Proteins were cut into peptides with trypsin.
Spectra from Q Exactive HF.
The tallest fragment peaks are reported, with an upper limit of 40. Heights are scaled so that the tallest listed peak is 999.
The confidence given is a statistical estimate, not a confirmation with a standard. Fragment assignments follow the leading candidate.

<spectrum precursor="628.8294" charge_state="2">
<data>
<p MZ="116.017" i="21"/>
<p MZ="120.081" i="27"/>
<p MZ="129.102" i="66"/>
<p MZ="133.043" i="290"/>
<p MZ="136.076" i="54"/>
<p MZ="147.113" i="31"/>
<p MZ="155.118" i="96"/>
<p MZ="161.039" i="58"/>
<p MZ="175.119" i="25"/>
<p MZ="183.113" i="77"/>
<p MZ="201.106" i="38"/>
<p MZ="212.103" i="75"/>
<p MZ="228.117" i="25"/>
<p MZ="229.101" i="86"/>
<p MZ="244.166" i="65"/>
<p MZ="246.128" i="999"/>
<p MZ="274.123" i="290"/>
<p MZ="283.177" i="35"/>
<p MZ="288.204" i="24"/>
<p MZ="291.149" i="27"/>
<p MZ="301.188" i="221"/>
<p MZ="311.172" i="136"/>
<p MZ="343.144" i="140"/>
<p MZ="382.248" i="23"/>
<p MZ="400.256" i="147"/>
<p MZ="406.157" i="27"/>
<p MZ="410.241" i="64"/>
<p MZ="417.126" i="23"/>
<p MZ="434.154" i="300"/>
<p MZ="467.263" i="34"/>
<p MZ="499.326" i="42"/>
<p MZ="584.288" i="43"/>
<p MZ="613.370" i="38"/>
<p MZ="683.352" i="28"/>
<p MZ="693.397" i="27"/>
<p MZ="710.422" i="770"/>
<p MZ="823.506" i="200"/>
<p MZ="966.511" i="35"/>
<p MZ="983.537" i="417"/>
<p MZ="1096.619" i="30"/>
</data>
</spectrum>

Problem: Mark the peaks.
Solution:
  147.113 y1 +K
  244.166 y2 +P
  301.188 y3 +G
  400.256 y4 +V
  499.326 y5 +V
  613.370 y6 +N
  710.422 y7 +P
  823.506 y8 +L
  983.537 y9 +C[+57.0215]
  1096.619 y10 +L
  274.123 b2 +C[+57.0215]L
  434.154 b3 +C[+57.0215]
  129.102 y1-18
  283.177 y3-18
  382.248 y4-18
  693.397 y7-17
  966.511 y9-17
  133.043 a1
  246.128 a2
  406.157 a3
  212.103 int(PN)
  311.172 int(PNV)
  410.241 int(PNVV)
  467.263 int(PNVVG)

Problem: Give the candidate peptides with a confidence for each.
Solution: {"C[+57.0215]LC[+57.0215]LPNVVGPK": "99%"}

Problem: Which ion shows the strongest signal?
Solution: m/z 246.128 = a2; the first 2 residues (CL), charge 1+, minus CO.

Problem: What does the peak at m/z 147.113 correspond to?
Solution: Assignment for m/z 147.113: y1, i.e. the last residue (K), charge 1+.

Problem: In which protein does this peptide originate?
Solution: Laminin subunit beta-3 (LAMB3, Q13751), residues 451 to 461.